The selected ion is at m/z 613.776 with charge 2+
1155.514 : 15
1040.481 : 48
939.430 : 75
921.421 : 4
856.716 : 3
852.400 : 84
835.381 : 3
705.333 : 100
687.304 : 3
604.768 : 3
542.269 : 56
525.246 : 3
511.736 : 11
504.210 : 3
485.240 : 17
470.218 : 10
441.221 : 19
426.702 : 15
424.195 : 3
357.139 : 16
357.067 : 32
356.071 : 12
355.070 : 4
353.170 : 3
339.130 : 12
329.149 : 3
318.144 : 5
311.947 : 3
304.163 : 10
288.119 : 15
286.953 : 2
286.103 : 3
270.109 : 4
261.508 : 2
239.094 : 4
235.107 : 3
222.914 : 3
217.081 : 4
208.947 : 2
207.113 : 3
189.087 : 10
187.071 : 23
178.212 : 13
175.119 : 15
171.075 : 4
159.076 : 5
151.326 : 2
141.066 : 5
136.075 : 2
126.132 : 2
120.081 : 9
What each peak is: y1+ +R (175.119); y2+ +E (304.163); y3+ +H (441.221); y4+ +T (542.269); y5+ +Y (705.333); y5++ (353.170); y6+ +F (852.400); y6++ (426.702); y7+ +S (939.430); y7++ (470.218); y8+ +T (1040.481); y9+ +D (1155.514); b2+ +AD (187.071); b3+ +T (288.119); y3-NH3+ (424.195); y4-NH3+ (525.246); y6-NH3+ (835.381); y7-H2O+ (921.421); y8-H2O++ (511.736); b3-H2O+ (270.109); b4-H2O+ (357.139); b5-H2O+ (504.210); a2+ (159.076); prec-H2O++ (604.768); internal TS-H2O (171.075); internal TS (189.087); internal SF-CO (207.113); internal DT (217.081); internal SF (235.107); Imm-F (120.081); Imm-Y (136.075)
First choice: ADTSFYTHER (prob. 0.99)
PTMs: none
Theoretical neutral mass: 1225.5364 Da
Bonds covered: 9 of 9
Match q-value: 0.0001
From protein: Guanine nucleotide-binding protein-like 1 (LOC113508902, A0A7E5X570)
Taxon: Trichoplusia ni
Order not shown by the fragments: none

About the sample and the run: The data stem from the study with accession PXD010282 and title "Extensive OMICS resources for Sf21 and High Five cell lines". The study covers Spodoptera frugiperda and Trichoplusia ni. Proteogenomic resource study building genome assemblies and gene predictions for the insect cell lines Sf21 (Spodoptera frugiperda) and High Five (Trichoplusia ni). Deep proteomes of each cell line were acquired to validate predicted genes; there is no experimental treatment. Sample conditions: strain: High Five; material: cells; extract: tryptic peptides, high pH reversed-phase prefractionated; method: MaxQuant Andromeda peak list, HCD FTMS. The peptides result from digestion with trypsin. Multiply charged fragments may be listed at their singly charged m/z, since the data were charge-deconvoluted.